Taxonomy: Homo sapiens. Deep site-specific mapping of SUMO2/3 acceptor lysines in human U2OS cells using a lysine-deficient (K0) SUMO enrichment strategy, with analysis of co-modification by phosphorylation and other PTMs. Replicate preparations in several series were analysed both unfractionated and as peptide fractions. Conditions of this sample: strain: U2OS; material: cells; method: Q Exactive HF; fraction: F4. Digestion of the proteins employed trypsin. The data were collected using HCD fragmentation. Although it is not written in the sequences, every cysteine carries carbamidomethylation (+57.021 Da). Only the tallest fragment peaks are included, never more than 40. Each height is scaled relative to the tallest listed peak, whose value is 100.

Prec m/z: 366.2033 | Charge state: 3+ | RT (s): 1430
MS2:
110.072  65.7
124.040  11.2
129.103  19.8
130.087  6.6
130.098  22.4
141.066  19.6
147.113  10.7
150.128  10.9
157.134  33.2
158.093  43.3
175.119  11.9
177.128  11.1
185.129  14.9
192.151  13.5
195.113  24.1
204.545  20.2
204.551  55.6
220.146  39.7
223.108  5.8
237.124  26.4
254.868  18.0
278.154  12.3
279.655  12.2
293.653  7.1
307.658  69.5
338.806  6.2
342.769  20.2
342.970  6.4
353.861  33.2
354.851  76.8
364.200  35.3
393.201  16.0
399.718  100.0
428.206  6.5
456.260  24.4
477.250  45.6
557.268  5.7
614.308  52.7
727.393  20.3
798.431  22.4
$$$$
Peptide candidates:
#1 NALALHAQMK (99%)
PTMs: none
Elemental formula: C47H81N15O13S
Calculated monoisotopic mass: 1095.5859 Da
Explained intensity: 55%
From protein: KAT8 regulatory NSL complex subunit 2 (KANSL2, Q9H9L4)
Location: 95-104
Protein's organism: Homo sapiens
Observed mass: 1095.588 Da
Residues whose order the peaks leave open: N1-A2, A7-Q8
Assignments: y(1)+ = 147.113, y(2)+ = 278.154, y(4)+ = 477.250, y(5)+ = 614.308, y(5)++ = 307.658, y(6)+ = 727.393, y(6)++ = 364.200, y(7)+ = 798.431, y(7)++ = 399.718, y(8)++ = 456.260, y(1)-H2O+ = 129.103, y(1)-NH3+ = 130.087, a(2)+ = 158.093, internal AL-CO = 157.134, internal AL = 185.129, immonium H = 110.072